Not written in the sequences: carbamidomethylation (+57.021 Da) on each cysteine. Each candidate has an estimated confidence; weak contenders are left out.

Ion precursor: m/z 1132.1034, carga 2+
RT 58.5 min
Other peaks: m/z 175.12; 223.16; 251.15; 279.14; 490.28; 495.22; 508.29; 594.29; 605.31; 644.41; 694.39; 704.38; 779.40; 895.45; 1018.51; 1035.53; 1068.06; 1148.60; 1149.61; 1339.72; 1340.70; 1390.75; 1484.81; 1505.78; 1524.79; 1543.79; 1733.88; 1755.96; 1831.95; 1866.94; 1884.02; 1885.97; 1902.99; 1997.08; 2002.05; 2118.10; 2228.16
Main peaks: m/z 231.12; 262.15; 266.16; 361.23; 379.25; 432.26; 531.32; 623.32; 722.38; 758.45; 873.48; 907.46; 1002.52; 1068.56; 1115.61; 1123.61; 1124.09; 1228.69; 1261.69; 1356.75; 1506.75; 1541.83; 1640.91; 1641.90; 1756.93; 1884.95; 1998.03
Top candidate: KHLEDVGQQLIEDNIVAVSR [high]
Formula: C97H163N29O33; Monoisotopic mass: 2262.1968 Da; Precursor mass error: -2.0 ppm; Matched intensity: 71%; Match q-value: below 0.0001; Protein match: MPN domain-containing protein (SMACR_01502, A0A8S8ZL55); Organism: Sordaria macrospora
Peak identities: 175.12 -> y1, 262.15 -> y2, 432.26 -> y4, 531.32 -> y5, 644.41 -> y6, 758.45 -> y7, 873.48 -> y8, 1002.52 -> y9, 1115.61 -> y10, 1228.69 -> y11, 1356.75 -> y12, 1484.81 -> y13, 1541.83 -> y14, 1640.91 -> y15, 1884.95 -> y17, 1998.03 -> y18, 1068.06 -> y19(2+), 266.16 -> b2, 379.25 -> b3, 508.29 -> b4, 623.32 -> b5, 722.38 -> b6, 779.40 -> b7, 907.46 -> b8, 1035.53 -> b9, 1148.60 -> b10, 1261.69 -> b11, 1390.75 -> b12, 1505.78 -> b13, 1831.95 -> b16, 1902.99 -> b17, 2002.05 -> b18, 1339.72 -> y12-NH3, 1524.79 -> y14-NH3, 1866.94 -> y17-H2O, 2118.10 -> y19-NH3, 490.28 -> b4-H2O, 605.31 -> b5-H2O, 704.38 -> b6-H2O, 1018.51 -> b9-NH3, 1885.97 -> b17-NH3, 694.39 -> a6, 223.16 -> int(HL-CO), 251.15 -> int(HL), 495.22 -> int(HLED)

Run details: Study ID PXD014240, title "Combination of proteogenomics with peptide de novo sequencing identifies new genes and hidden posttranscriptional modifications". The sample originates from Sordaria macrospora. Sample conditions: strain: R19027 (wild type); genotype: wild type; genome: PRJNA391581; material: mycelium; time: 7 days; medium: BMM liquid medium; method: trypsin digestion, pH 8. Proteins were cut into peptides with trypsin.